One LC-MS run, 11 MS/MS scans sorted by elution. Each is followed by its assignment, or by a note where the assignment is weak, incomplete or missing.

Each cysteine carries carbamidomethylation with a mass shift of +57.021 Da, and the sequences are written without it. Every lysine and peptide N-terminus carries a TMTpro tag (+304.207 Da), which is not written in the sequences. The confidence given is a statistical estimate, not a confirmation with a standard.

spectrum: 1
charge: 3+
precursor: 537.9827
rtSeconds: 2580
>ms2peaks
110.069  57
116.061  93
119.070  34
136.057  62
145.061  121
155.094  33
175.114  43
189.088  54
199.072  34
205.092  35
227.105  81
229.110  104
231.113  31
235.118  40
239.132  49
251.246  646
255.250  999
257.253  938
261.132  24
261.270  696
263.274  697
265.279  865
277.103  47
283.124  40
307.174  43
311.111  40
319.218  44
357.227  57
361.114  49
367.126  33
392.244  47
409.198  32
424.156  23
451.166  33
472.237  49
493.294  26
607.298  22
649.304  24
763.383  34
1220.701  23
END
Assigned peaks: nothing assigned
Matches: no reliable match
Measured neutral mass: 1610.926 Da

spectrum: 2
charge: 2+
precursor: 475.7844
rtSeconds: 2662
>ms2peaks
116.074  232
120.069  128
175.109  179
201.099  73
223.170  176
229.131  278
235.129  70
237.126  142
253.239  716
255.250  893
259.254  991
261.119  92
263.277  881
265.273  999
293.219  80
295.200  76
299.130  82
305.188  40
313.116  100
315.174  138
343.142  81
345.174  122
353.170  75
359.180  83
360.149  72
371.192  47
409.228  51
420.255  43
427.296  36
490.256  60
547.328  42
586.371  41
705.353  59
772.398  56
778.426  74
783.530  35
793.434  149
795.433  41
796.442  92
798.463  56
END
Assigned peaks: nothing assigned
Matches: unassigned
Measured neutral mass: 949.554 Da

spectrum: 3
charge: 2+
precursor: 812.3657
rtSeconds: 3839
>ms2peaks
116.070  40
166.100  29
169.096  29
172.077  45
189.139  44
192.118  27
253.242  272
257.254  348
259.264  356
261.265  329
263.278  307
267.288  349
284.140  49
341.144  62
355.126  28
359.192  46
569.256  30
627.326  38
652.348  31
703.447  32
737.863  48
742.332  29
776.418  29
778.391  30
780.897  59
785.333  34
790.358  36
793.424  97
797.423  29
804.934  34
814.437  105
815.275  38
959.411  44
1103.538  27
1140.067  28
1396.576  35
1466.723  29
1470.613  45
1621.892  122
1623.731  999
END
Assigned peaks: y6 (785.333), p (1623.731)
Matches: {"LCCTCESAYR": "60%"}
Measured neutral mass: 1622.717 Da

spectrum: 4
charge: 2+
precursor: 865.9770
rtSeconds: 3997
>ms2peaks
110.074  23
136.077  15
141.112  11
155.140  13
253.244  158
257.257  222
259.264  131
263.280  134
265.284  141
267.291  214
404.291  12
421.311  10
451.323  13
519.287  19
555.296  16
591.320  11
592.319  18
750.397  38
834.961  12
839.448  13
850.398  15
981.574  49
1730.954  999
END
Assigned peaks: y1 (451.323), y7 (981.574), b3 (592.319), b5 (750.397), p (1730.954), Imm-Y (136.077)
Matches: {"SEASAPAGAYAK": "70%"}
Measured neutral mass: 1729.939 Da

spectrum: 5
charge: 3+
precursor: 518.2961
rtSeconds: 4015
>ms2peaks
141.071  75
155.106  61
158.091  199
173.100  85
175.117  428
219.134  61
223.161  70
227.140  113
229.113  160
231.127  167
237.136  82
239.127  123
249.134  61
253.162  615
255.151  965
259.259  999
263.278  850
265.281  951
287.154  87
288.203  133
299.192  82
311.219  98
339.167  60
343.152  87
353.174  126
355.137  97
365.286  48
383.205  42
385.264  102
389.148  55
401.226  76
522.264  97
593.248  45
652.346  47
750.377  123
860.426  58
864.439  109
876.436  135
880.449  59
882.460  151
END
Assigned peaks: nothing assigned
Matches: unassigned
Measured neutral mass: 1551.866 Da

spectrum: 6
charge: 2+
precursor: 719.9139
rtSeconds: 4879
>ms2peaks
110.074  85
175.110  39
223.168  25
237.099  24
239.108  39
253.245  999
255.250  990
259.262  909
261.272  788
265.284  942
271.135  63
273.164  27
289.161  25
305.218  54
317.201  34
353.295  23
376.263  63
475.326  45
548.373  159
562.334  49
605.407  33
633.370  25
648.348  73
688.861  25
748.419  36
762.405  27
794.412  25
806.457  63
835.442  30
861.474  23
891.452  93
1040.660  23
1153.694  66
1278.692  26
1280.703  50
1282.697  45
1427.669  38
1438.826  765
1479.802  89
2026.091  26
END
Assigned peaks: y2 (548.373), y4 (806.457), b2 (562.334), b3 (633.370), b4 (762.405), b5 (891.452), p (1438.826)
Matches: {"AWAEEPK": "45%"}
Measured neutral mass: 1437.813 Da

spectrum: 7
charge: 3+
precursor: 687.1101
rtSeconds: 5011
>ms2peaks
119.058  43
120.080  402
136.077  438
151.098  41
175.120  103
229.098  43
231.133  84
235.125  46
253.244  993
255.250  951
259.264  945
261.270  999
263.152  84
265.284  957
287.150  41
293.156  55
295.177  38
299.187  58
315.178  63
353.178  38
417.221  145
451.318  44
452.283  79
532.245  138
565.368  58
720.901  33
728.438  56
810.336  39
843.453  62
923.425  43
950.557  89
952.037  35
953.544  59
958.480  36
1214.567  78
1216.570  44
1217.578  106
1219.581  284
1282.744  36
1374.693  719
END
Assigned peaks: nothing assigned
Matches: no reliable match
Measured neutral mass: 2058.308 Da

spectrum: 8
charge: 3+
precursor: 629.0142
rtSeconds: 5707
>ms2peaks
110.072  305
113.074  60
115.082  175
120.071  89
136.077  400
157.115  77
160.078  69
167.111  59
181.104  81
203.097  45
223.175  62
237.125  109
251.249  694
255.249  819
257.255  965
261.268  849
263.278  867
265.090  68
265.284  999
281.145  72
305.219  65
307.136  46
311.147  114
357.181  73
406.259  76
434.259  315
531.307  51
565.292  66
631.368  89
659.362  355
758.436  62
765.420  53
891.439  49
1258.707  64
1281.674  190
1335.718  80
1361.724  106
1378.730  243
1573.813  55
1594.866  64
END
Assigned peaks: nothing assigned
Matches: no confident match
Measured neutral mass: 1884.021 Da

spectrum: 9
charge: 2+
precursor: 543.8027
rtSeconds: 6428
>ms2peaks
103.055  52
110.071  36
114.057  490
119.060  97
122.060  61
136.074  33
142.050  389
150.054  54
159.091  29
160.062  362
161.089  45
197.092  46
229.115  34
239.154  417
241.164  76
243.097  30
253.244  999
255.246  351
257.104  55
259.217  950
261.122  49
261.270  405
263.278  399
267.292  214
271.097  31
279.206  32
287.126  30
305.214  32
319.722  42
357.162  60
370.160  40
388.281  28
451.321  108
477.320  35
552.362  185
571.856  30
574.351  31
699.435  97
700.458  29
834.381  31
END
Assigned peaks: nothing assigned
Matches: none found
Measured neutral mass: 1085.591 Da

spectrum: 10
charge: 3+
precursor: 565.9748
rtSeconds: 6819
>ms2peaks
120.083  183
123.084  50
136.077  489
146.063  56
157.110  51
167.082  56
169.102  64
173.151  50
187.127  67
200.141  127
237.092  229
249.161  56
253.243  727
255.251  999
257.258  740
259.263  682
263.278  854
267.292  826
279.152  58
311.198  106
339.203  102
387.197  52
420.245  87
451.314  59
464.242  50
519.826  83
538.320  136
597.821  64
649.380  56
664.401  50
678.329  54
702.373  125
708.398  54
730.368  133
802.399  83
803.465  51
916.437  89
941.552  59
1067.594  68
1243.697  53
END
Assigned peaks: y1 (451.314), b1 (420.245), b3 (730.368), b5 (916.437), y3-H2O (649.380), a3 (702.373), Imm-F (120.083), Imm-Y (136.077)
Matches: {"DFYADLESK": "40%"}
Measured neutral mass: 1694.903 Da

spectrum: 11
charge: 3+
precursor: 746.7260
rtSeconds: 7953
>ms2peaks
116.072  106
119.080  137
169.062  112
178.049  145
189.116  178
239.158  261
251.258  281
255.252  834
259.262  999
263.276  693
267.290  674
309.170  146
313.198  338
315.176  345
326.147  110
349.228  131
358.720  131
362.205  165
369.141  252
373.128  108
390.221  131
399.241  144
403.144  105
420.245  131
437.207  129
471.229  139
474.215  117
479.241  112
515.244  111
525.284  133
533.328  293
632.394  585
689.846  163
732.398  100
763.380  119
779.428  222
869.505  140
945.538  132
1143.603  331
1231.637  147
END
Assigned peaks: nothing assigned
Matches: no confident match
Measured neutral mass: 2237.156 Da

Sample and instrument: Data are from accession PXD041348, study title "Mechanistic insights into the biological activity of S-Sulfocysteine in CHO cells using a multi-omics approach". The sample under study is from Cricetulus griseus. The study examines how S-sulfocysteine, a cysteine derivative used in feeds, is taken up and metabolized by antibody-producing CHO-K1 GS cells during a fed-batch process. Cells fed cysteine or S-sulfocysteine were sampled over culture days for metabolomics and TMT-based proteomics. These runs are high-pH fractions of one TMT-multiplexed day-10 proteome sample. Recorded for this sample: run type: fraction series; strain: CHO-K1 GS; material: cells; extract: tryptic peptides, high pH reversed-phase fraction; fraction: fraction 2. Protease for the digest: trypsin. Spectra were acquired on timsTOF Pro.